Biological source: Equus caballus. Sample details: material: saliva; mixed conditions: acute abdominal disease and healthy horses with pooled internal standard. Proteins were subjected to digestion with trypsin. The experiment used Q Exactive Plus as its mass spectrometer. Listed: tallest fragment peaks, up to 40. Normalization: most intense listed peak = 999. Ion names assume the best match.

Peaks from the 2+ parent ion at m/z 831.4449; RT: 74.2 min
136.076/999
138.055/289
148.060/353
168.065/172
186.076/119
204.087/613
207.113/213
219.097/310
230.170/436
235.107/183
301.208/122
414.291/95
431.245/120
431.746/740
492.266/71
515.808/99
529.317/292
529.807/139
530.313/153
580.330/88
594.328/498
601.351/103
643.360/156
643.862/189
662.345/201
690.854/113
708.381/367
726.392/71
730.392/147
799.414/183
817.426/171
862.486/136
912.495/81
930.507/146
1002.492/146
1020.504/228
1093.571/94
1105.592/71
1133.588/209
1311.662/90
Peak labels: 862.486 b_3 +[+229.1629]-K[+229.1629]C[+57.0215]D | 529.807 b_5++ +PV | 594.328 b_6++ +E | 643.862 b_7++ +V | 708.381 b_8++ +E | 230.170 cleaved tag | 530.313 b_5++ isotope
Peptide matches: {"[+229.1629]-K[+229.1629]C[+57.0215]DPVEVELD": "favoured, 70%"}
Measured neutral mass: 1660.875 Da